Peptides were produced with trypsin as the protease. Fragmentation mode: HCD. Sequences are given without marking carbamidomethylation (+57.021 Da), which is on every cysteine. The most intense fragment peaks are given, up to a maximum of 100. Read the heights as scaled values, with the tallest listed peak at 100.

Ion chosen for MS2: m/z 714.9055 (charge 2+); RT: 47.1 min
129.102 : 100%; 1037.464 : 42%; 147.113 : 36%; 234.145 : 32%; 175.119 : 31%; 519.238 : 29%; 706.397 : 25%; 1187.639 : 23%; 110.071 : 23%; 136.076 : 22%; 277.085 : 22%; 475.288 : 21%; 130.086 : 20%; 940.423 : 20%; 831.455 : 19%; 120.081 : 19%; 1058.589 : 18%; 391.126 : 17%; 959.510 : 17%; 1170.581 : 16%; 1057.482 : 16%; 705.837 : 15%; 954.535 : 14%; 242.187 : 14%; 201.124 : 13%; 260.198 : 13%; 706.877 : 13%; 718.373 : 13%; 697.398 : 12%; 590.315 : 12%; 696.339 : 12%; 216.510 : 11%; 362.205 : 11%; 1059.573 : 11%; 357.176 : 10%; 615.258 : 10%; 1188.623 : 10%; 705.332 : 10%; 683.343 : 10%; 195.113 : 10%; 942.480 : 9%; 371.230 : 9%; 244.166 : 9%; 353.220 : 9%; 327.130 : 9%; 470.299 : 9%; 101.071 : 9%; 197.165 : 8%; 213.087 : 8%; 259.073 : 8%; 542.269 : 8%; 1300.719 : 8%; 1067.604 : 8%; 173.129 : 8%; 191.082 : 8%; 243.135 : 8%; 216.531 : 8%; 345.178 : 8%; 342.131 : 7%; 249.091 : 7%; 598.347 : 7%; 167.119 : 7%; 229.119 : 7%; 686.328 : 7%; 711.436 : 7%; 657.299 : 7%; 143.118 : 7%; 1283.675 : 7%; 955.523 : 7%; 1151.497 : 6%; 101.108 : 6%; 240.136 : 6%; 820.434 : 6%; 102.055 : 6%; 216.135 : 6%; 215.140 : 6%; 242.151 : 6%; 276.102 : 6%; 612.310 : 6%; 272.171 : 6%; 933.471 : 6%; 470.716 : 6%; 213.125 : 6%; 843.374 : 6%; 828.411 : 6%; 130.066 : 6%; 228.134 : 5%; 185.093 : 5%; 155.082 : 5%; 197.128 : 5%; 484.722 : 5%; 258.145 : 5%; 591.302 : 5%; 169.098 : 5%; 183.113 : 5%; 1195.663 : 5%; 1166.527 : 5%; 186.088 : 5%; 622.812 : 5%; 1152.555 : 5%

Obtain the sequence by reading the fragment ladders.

The precursor m/z of 714.9055 at charge 2+ translates to a neutral mass of 1427.796 Da.

y series, C-terminal residue first, counted from water plus a proton (19.018):
y1 147.113: +128.095 = K
y2 234.145: +87.032 = S
y3 362.205: +128.060 = Q
y4 475.288: +113.083 = L/I
y5 590.315: +115.027 = D
y6 718.373: +128.058 = Q
y7 831.455: +113.082 = L/I
y8 959.510: +128.055 = Q
y9 1058.589: +99.079 = V
y10 1187.639: +129.050 = E
y11 1300.719: +113.080 = L/I
Gap from the last y ion to MH+: 128.08 = K

Series: b; read from: N-terminus; start: a proton (1.007):
b2 242.187: +241.180 = possibly K + L/I (order not shown)
b3 371.230: +129.043 = E
b4 470.299: +99.069 = V
b5 598.347: +128.048 = Q
b6 711.436: +113.089 = L/I
b8 954.535: +243.099 = possibly D + Q, or E + N, or G + W (order not shown)
b9 1067.604: +113.069 = L/I
b10 1195.663: +128.059 = Q
Remaining mass between the last b ion and MH+ - H2O: 215.13 = possibly K + S (order not shown)

Answer: the peptide is KLEVQLQDLQSK, with calculated mass 1427.798 Da. Telling L from I takes more than these masses.

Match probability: 99%
Annotated peaks:
| m/z | ion |
|---|---|
| 101.071 | imm(Q) |
| 101.108 | a1 |
| 102.055 | imm(E) |
| 129.102 | y1-H2O |
| 130.086 | y1-NH3 |
| 147.113 | y1 |
| 216.135 | y2-H2O |
| 234.145 | y2 |
| 242.187 | b2 |
| 345.178 | y3-NH3 |
| 353.220 | b3-H2O |
| 357.176 | EVQ internal |
| 362.205 | y3 |
| 371.230 | b3 |
| 470.299 | b4 |
| 475.288 | y4 |
| 590.315 | y5 |
| 598.347 | b5 |
| 706.397 | prec-NH3(2+) |
| 711.436 | b6 |
| 718.373 | y6 |
| 831.455 | y7 |
| 942.480 | y8-NH3 |
| 954.535 | b8 |
| 959.510 | y8 |
| 1058.589 | y9 |
| 1067.604 | b9 |
| 1170.581 | y10-NH3 |
| 1187.639 | y10 |
| 1195.663 | b10 |
| 1283.675 | y11-NH3 |
| 1300.719 | y11 |